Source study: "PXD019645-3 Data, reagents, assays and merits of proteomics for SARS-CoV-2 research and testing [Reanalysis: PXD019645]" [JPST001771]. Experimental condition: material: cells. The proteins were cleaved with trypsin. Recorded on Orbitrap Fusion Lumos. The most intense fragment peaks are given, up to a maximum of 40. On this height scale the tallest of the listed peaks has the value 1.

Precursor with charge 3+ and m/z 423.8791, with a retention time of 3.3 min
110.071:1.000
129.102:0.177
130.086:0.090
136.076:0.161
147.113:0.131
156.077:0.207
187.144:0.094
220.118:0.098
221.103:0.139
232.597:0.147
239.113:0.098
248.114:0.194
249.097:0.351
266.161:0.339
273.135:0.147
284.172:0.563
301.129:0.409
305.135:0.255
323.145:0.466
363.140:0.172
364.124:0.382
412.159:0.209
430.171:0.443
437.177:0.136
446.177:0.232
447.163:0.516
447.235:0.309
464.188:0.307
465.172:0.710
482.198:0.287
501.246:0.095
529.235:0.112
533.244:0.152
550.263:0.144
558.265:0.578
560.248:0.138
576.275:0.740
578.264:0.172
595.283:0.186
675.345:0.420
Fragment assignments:
147.113 y1
284.172 y2
447.235 y3
576.275 y4
675.345 y5
482.198 b4
595.283 b5
129.102 y1-H2O
130.086 y1-NH3
266.161 y2-H2O
558.265 y4-H2O
248.114 b2-H2O
249.097 b2-NH3
363.140 b3-H2O
364.124 b3-NH3
464.188 b4-H2O
465.172 b4-NH3
232.597 b4-H2O++
273.135 int(YH-CO)
301.129 int(YH)
412.159 int(EYH-H2O)
430.171 int(EYH)
110.071 imm. H
136.076 imm. Y
Top hit: QHDTLVEYHK
Confidence in the match: 0.99
Elemental formula: C56H84N16O18
Calculated mass: 1268.6149 Da
Error: +0.4 ppm
Explained intensity: 73%
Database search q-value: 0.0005
Residues whose order the peaks leave open: Q1-T4